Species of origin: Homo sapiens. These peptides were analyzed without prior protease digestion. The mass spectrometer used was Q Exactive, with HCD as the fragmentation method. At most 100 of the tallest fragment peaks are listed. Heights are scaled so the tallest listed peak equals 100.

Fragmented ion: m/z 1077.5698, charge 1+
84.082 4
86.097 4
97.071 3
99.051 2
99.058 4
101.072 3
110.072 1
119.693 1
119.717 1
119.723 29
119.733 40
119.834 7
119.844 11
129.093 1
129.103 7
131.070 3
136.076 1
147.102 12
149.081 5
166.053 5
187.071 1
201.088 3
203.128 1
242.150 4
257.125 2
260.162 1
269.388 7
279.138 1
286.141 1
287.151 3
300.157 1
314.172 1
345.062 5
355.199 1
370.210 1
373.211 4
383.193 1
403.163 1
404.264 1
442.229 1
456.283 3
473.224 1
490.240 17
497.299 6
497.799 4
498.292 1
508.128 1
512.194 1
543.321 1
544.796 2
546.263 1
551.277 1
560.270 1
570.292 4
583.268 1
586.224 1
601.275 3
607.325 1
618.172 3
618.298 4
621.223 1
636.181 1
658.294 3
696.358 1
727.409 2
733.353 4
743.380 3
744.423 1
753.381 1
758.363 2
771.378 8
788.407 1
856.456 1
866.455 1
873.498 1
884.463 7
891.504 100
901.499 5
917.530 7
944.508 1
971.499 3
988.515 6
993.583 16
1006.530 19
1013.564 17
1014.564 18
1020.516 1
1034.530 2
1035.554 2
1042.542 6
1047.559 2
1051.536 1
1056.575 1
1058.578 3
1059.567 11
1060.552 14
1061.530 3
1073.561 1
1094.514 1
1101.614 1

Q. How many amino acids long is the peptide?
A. 10 residues.

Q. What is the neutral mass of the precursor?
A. With 1.00728 as the proton mass, (m/z − 1.00728) × 1 = 1076.563 Da.

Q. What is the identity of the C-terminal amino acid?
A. Alanine, i.e. A.

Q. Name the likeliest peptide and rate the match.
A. GEFRQGLISA
Probability: 99%
Runners-up: none in contention

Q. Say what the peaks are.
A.
744.42 y(7)
891.50 y(8)
187.07 b(2)
490.24 b(4)
618.30 b(5)
788.41 b(7)
901.50 b(8)
988.52 b(9)
727.41 y(7)-NH3
873.50 y(8)-H2O
601.28 b(5)-NH3
658.29 b(6)-NH3
771.38 b(7)-NH3
884.46 b(8)-NH3
971.50 b(9)-NH3
1059.57 precursor-H2O
1060.55 precursor-NH3
86.10 imm L/I
101.07 imm Q

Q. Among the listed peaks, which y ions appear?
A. y7 and y8.

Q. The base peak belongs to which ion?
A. It is y(8) at m/z 891.504: the last 8 residues (FRQGLISA), charge 1+.